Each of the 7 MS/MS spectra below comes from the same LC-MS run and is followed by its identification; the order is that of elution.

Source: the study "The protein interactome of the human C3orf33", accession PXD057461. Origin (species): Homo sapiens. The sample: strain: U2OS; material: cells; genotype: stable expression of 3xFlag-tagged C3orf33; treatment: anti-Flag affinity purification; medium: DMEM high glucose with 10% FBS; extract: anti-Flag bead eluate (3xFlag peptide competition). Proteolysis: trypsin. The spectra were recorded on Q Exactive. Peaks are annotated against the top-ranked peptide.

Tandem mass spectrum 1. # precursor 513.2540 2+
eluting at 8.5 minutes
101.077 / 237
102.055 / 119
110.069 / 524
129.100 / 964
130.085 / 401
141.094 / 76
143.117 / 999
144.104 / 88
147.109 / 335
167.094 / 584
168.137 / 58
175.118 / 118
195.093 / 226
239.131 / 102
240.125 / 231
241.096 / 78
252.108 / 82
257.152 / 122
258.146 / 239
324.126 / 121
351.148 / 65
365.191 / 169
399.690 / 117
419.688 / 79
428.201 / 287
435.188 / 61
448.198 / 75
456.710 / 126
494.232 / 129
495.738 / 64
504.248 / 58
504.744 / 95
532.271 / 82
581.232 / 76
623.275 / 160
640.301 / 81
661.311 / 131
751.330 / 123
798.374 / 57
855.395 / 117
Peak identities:
- 623.275: b5
- 751.330: b6
- 130.085: y1-NH3
- 258.146: y2-NH3
- 102.055: a1
- 504.248: precursor-H2O 2+
- 504.744: precursor-NH3 2+
- 494.232: int(HNEL)
- 110.069: immonium H
Proposed peptide: EHNELQQK
Estimated probability: 0.90
Alternative assignments: none found
Calculated monoisotopic mass: 1024.4938 Da
Intensity explained: 24%

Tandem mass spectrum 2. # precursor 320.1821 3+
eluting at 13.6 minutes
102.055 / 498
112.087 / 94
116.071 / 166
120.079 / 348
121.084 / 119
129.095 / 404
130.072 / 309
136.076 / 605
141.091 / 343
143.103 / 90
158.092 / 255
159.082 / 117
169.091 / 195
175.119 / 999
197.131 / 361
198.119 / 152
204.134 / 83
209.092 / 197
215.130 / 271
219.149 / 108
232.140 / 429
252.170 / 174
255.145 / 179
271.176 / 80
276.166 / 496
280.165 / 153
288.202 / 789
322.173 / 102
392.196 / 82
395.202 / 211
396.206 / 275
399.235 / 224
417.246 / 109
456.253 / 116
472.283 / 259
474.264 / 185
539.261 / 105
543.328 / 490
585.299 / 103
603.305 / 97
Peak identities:
- 175.119: y1
- 288.202: y2
- 417.246: y3
- 474.264: y4
- 603.305: y5
- 158.092: y1-NH3
- 271.176: y2-NH3
- 399.235: y3-H2O
- 456.253: y4-H2O
- 585.299: y5-H2O
- 102.055: immonium E
- 112.087: immonium R-NH3
Proposed peptide: NKLEGEIR
Estimated probability: 0.99
Alternative assignments: none found
Calculated monoisotopic mass: 957.5243 Da
Intensity explained: 34%

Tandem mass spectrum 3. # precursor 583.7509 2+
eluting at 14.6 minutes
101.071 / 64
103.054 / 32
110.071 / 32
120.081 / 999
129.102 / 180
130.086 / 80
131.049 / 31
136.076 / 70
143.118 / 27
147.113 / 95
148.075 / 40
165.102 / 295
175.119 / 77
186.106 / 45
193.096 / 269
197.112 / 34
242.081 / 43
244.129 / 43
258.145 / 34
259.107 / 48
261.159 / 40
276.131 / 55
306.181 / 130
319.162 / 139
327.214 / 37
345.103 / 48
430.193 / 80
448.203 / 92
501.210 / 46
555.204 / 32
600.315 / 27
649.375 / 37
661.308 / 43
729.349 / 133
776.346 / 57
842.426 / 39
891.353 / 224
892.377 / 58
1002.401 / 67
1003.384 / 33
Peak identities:
- 147.113: y1
- 319.162: y3
- 448.203: y4
- 661.308: y6
- 776.346: y7
- 891.353: y8
- 276.131: b2
- 129.102: y1-H2O
- 130.086: y1-NH3
- 244.129: y2-H2O
- 430.193: y4-H2O
- 1002.401: y9-NH3
- 501.210: y9-H2O 2+
- 259.107: b2-NH3
- 345.103: int(DDN)
- 101.071: immonium Q
- 120.081: immonium F
Proposed peptide: FQDDNVEGDK
Estimated probability: 0.99
Alternative assignments: none found
Calculated monoisotopic mass: 1165.4887 Da
Intensity explained: 60%

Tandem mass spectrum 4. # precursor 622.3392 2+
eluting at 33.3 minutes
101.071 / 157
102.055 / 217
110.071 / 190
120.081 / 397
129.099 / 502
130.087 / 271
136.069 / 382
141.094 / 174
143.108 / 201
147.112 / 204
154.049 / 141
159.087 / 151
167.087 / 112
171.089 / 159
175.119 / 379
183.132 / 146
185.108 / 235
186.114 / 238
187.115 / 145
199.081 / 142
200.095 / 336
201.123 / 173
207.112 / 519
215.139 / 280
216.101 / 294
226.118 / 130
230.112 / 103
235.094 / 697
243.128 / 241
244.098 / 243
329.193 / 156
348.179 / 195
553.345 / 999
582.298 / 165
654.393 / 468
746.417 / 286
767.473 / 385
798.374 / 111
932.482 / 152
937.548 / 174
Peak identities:
- 175.119: y1
- 553.345: y5
- 654.393: y6
- 767.473: y7
- 937.548: y9-CH4SO
- 215.139: a2
- 102.055: immonium E
Proposed peptide: LESM[Oxidation]LTPPIAR
Estimated probability: 0.90
Alternative assignments: none found
Calculated monoisotopic mass: 1242.6642 Da
Intensity explained: 27%

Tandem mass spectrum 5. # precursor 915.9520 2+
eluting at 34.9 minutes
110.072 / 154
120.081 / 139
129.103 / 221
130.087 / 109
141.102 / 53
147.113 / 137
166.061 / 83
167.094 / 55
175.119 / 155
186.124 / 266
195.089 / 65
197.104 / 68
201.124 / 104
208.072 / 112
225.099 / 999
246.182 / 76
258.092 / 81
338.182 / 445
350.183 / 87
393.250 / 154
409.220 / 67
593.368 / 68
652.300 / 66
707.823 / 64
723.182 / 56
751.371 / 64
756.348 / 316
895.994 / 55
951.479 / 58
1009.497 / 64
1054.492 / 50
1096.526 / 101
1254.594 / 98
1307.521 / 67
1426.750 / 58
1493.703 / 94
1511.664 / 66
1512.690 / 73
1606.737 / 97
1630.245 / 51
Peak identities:
- 147.113: y1
- 246.182: y2
- 393.250: y3
- 593.368: y5
- 951.479: y8
- 1493.703: y13
- 225.099: b2
- 338.182: b3
- 409.220: b4
- 652.300: b6
- 751.371: b7
- 129.103: y1-H2O
- 130.087: y1-NH3
- 197.104: a2
- 201.124: int(SI)
- 110.072: immonium H
- 120.081: immonium F
Proposed peptide: SHIANEVEENDSIFVK
Estimated probability: 0.90
Alternative assignments: none found
Calculated monoisotopic mass: 1829.8796 Da
Intensity explained: 58%

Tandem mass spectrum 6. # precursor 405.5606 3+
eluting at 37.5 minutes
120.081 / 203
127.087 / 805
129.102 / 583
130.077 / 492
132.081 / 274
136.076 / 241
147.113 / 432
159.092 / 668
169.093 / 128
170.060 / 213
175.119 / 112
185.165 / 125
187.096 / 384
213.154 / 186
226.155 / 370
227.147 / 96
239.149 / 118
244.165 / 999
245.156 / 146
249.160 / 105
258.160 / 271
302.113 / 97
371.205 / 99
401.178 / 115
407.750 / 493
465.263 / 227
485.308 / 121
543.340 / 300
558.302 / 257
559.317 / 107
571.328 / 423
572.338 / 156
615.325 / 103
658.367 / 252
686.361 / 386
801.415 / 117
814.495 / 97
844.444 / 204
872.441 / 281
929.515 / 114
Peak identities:
- 147.113: y1
- 244.165: y2
- 814.495: y7
- 407.750: y7 2+
- 929.515: y8
- 465.263: y8 2+
- 558.302: y9 2+
- 401.178: b3
- 129.102: y1-H2O
- 226.155: y2-H2O
- 258.160: a2
- 371.205: int(DVR)
- 120.081: immonium F
- 159.092: immonium W
Proposed peptide: VWDVRPFAPK
Estimated probability: 0.99
Alternative assignments: none found
Calculated monoisotopic mass: 1213.6608 Da
Intensity explained: 45%

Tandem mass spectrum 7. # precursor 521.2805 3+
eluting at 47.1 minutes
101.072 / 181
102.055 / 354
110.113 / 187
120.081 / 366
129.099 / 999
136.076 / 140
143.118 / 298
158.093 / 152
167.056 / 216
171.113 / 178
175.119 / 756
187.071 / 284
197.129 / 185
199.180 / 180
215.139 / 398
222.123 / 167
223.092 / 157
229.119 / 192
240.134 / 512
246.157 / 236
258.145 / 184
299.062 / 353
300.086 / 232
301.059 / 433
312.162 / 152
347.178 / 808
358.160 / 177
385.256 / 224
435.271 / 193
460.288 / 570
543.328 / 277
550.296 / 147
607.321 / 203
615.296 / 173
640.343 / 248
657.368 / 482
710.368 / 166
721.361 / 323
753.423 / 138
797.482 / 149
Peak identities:
- 175.119: y1
- 246.157: y2
- 460.288: y4
- 607.321: y5
- 721.361: y6
- 258.145: b2
- 615.296: b5
- 158.093: y1-NH3
- 543.328: y5-CH4SO
- 657.368: y6-CH4SO
- 240.134: b2-H2O
- 710.368: b6-H2O
- 102.055: a1
- 358.160: int(VEE)
Proposed peptide: EKVEEILNM[Oxidation]LTAR
Estimated probability: 0.99
Alternative assignments: none found
Calculated monoisotopic mass: 1560.8181 Da
Intensity explained: 39%